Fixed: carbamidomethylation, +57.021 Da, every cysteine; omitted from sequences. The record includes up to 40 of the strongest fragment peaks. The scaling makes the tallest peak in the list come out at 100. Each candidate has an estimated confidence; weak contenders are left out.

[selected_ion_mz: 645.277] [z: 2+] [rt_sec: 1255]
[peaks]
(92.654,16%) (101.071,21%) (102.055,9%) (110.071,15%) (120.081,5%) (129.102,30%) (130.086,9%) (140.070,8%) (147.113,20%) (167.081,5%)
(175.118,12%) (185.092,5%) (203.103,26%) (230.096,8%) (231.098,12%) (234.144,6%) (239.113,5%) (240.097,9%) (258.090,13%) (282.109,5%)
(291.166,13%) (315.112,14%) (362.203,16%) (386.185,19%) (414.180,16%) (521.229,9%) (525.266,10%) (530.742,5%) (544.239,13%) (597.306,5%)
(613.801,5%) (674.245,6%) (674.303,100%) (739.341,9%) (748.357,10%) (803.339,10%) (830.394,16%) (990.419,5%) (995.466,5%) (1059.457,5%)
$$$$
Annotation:
| m/z | ion |
|---|---|
| 129.102 | y1-H2O |
| 203.103 | a2 |
| 101.071 | imm Q |
| 147.113 | y1 |
| 362.203 | y4 |
| 291.166 | y3 |
| 231.098 | b2 |
| 525.266 | y5 |
| 803.339 | y7 |
| 102.055 | imm E |
| 130.086 | y1-NH3 |
| 521.229 | y9-H2O++ |
| 739.341 | y7-CH4SO |
| 234.144 | y2 |
| 1059.457 | y9 |
| 995.466 | y9-CH4SO |
Top candidate: TEQQM(+15.99)MYAGSK [toss-up] / TEQQMM(+15.99)YAGSK [long shot]
Positional isomers that this scan does not fully resolve.
Protein: Glia maturation factor (gmfg, A0A671UPP9) | Taxon: Sparus aurata

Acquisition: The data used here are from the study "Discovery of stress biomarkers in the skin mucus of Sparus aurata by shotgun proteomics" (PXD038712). Species sampled: Sparus aurata. Conditions of this sample: material: skin mucus; treatment: hypoxia. enzyme=trypsin. Instrument | Q Exactive.